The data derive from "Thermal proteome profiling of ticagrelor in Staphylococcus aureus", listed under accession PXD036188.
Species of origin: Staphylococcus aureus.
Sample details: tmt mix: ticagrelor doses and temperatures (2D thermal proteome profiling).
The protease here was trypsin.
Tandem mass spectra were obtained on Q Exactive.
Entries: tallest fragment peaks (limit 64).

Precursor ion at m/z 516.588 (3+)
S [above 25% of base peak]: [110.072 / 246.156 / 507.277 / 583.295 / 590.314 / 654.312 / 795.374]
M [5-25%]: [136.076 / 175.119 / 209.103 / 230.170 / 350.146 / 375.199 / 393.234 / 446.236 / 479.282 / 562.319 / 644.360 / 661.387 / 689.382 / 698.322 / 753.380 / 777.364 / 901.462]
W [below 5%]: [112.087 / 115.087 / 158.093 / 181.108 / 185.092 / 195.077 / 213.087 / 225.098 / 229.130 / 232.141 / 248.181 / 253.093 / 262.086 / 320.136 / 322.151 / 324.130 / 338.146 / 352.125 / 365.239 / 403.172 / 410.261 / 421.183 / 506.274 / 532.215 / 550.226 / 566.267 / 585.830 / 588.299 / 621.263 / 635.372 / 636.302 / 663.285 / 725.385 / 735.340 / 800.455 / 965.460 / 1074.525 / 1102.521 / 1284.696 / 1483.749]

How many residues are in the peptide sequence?
It contains 11 residues.

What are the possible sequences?
(tmt)-YNM(ox)VPDHAEAR - 99%

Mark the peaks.
110.072 immonium H; 112.087 immonium R-NH3; 136.076 immonium Y; 158.093 y(1)-NH3; 175.119 y(1); 181.108 int HA-CO; 185.092 int PD-CO; 209.103 int HA; 213.087 int PD; 225.098 int DH-CO; 229.130 y(2)-NH3; 230.170 intact tag; 246.156 y(2); 253.093 int DH; 262.086 int NM(ox); 320.136 int HAE-H2O; 324.130 int DHA; 338.146 int HAE; 350.146 int PDH; 365.239 a(1); 375.199 y(3); 393.234 b(1); 421.183 int PDHA; 446.236 y(4); 479.282 a(2); 507.277 b(2); 550.226 int PDHAE; 566.267 y(5)-NH3; 583.295 y(5); 590.314 b(3)-CH4SO; 621.263 int PDHAEA; 636.302 b(3)-H2O; 654.312 b(3); 689.382 b(4)-CH4SO; 698.322 y(6); 725.385 a(4); 753.380 b(4); 777.364 y(7)-H2O; 795.374 y(7); 901.462 b(6)-CH4SO; 965.460 b(6); 1074.525 a(7); 1102.521 b(7)

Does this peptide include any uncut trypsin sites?
No.